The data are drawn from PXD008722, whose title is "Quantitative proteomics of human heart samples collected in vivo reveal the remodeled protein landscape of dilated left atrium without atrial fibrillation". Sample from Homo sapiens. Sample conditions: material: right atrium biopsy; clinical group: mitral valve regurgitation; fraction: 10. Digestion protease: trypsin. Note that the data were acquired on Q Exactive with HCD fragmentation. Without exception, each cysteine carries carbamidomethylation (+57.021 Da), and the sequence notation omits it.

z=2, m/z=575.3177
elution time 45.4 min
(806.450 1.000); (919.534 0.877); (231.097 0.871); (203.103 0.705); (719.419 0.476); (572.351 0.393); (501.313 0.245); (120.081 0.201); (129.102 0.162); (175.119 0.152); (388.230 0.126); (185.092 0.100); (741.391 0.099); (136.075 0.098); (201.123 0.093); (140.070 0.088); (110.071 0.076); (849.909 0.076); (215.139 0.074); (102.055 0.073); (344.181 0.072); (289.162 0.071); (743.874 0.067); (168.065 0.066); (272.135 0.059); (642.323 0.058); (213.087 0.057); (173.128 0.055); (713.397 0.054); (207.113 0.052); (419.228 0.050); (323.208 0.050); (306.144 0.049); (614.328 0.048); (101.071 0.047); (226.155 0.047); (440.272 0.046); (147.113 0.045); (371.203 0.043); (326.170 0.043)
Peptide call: TELSFALVNR, 99%
Elemental formula: C51H84N14O16
Share of listed intensity explained: 81%
Bond coverage: 8 of 9
Taxon: Homo sapiens
Measured neutral mass: 1148.621 Da
Residues whose order the peaks leave open: T1-E2
Peak assignments:
mz,ion
102.055,E immonium
120.081,F immonium
173.128,LS-CO internal
175.119,y1
201.123,LS internal
203.103,a2
213.087,b2-H2O
231.097,b2
272.135,y2-NH3
289.162,y2
306.144,SFA internal
326.170,b3-H2O
344.181,b3
371.203,y3-NH3
388.230,y3
419.228,LSFA internal
501.313,y4
572.351,y5
719.419,y6
806.450,y7
919.534,y8